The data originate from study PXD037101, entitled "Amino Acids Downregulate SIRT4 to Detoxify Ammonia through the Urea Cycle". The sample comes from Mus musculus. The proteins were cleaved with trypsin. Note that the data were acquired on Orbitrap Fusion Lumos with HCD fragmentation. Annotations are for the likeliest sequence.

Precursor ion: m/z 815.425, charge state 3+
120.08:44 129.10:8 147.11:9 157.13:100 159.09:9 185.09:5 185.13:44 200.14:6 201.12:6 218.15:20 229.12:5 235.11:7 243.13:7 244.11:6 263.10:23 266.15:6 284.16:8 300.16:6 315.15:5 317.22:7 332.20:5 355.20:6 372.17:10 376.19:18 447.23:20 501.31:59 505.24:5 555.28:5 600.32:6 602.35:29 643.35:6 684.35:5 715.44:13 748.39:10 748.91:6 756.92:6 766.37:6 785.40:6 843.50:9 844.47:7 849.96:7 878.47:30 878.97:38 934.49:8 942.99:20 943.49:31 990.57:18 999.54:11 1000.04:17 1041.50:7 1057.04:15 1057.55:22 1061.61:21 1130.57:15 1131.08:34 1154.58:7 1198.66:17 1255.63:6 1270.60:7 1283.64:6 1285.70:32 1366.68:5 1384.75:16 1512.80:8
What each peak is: 120.08 is imm. F | 129.10 is y1-H2O | 147.11 is y1 | 157.13 is a2 | 159.09 is imm. W | 185.09 is int(PS) | 185.13 is b2 | 200.14 is y2-H2O | 201.12 is y2-NH3 | 218.15 is y2 | 229.12 is int(DL) | 235.11 is int(FD-CO) | 243.13 is int(LE) | 244.11 is int(GW) | 263.10 is int(FD) | 266.15 is int(PSV-H2O) | 284.16 is int(PSV) | 300.16 is int(LEG) | 317.22 is y3 | 332.20 is b3 | 355.20 is int(PSVA) | 372.17 is int(GWQ) | 376.19 is int(IFD) | 447.23 is b4 | 501.31 is y5 | 602.35 is y6 | 643.35 is y12++ | 715.44 is y7 | 756.92 is y14++ | 843.50 is y8 | 849.96 is y15++ | 878.47 is y16++ | 878.97 is y16++ isotope | 942.99 is y17++ | 943.49 is y17++ isotope | 990.57 is y9 | 999.54 is y18++ | 1000.04 is y18++ isotope | 1057.04 is y19++ | 1057.55 is y19++ isotope | 1061.61 is y10 | 1130.57 is y20++ | 1198.66 is y11 | 1285.70 is y12 | 1384.75 is y13
Putative peptide: AIFDLEGWQVSHAFQITPSVAK
Confidence: 0.99
Molecular formula: C114H170N28O32
Share of listed intensity explained: 85%
Cleavages seen: 19 of 21
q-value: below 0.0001
From protein: Alpha-tocopherol transfer protein (Ttpa, Q8BWP5)
Position in protein: 156-177
Protein's organism: Mus musculus
Neutral mass: 2443.253 Da
Order not fixed by the main ion series: A1-I2, P18-S19